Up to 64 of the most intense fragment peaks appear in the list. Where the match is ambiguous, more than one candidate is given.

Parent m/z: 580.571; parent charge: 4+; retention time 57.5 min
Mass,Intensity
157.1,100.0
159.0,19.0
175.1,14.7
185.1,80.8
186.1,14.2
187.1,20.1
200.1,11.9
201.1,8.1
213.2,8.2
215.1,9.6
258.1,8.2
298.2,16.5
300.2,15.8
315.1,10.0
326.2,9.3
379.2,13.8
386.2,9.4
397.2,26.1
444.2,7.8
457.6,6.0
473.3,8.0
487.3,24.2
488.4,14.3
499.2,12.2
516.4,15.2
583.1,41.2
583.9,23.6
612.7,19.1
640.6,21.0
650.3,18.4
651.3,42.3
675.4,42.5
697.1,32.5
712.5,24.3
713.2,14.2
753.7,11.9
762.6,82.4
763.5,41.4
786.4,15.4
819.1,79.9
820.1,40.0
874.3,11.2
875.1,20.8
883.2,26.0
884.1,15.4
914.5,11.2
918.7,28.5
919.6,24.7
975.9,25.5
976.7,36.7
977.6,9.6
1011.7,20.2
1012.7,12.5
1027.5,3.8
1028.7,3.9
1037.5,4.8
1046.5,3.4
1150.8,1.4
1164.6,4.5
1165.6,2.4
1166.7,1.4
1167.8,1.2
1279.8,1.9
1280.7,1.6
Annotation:
* 157.1 = a(2) or y(1)-H2O
* 175.1 = y(1)
* 185.1 = b(2)
* 298.2 = b(3)
* 457.6 = y(8)(2+)
* 487.3 = y(4)
* 583.1 = y(10)(2+)
* 612.7 = y(16)(3+)
* 640.6 = y(11)(2+)
* 651.3 = y(17)(3+)
* 697.1 = y(12)(2+)
* 712.5 = y(19)(3+)
* 762.6 = y(13)(2+)
* 786.4 = y(7)
* 819.1 = y(14)(2+)
* 883.2 = y(15)(2+)
* 914.5 = y(8)
* 918.7 = y(16)(2+)
* 975.9 = y(17)(2+)
* 1011.7 = y(18)(2+)
* 1027.5 = y(9)
* 1164.6 = y(10)
* 1165.6 = y(10) iso1
* 1279.8 = y(11)
* 1280.7 = y(11) iso1
Peptide matches:
- ALLADAQIMLDHLKNNAPSKR, secure
Elemental formula: C100H171N31O30S; Calculated monoisotopic mass: 2318.2529 Da; Matched intensity: 56%; Bonds covered: 15 of 20; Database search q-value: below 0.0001; Taxon: Mus musculus; Neutral mass: 2318.255 Da

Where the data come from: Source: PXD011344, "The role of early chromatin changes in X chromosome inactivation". Derived from Mus musculus. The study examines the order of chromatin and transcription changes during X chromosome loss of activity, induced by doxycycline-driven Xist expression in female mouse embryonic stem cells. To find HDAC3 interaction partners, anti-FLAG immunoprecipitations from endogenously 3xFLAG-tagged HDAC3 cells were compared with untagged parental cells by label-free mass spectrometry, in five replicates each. Experimental condition: strain: TX1072 female embryonic stem cell line or derived clone; material: embryonic stem cell nuclear extract; extract: anti-FLAG immunoprecipitation, on-bead digest. The protease here was trypsin. The instrument was Orbitrap Fusion, and the fragmentation method was HCD. Fragment m/z values are accurate only to about 0.5.